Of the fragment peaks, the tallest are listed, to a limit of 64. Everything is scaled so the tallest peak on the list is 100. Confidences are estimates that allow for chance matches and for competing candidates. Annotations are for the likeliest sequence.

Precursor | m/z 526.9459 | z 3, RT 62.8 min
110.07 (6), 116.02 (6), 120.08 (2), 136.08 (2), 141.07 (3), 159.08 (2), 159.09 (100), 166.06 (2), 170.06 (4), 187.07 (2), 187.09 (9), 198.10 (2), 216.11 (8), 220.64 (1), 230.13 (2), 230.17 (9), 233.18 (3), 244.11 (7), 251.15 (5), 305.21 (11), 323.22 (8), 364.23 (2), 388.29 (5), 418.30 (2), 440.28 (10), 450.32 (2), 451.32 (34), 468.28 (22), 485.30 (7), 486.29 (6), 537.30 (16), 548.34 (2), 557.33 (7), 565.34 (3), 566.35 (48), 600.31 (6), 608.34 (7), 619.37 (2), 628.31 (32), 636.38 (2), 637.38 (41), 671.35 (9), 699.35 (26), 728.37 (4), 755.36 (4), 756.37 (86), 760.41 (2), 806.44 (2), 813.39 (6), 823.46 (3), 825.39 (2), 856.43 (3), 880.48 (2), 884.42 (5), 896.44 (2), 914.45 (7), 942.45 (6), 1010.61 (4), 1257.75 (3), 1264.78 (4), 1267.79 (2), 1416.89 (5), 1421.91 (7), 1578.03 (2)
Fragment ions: 451.32 y1 +K[TMTpro], 566.35 y2 +D, 637.38 y3 +A, 823.46 y4 +W, 880.48 y5 +G, 468.28 b1 +[TMTpro]-Y, 628.31 b2 +C[Carbamidomethyl], 699.35 b3 +A, 756.37 b4 +G, 942.45 b5 +W, 548.34 y2-H2O, 619.37 y3-H2O, 806.44 y4-NH3, 440.28 a1, 600.31 a2, 671.35 a3, 728.37 a4, 914.45 a5, 159.08 int(AD-CO), 187.07 int(AD), 216.11 int(GW-CO), 244.11 int(GW), 136.08 immonium Y, 159.09 immonium W, 305.21 tag ion
Shortlist: {"[TMTpro]-YC[Carbamidomethyl]AGWADK[TMTpro]": "99%"}
Formula: C59[13C]14H109N13[15N]4O19S | Theoretical neutral mass: 1577.8157 Da | Matched intensity: 74% | Backbone bonds with an ion: 7 of 7 | Protein: Aldehyde dehydrogenase 1A1 (Aldh1a1, P51647) | Position in protein: 132-139 | Species: Rattus norvegicus | Precursor neutral mass: 1577.816 Da | Order not shown by the fragments: none

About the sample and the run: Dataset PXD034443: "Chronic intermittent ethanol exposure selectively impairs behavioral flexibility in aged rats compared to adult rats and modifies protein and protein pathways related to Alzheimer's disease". Sample: Rattus norvegicus. Recorded for this sample: material: hippocampus; time: young adult (8 weeks old at start); tmt mix: ethanol gavage and water gavage rats; fraction: 7. Digestion: trypsin. The peptides were measured on Q Exactive HF.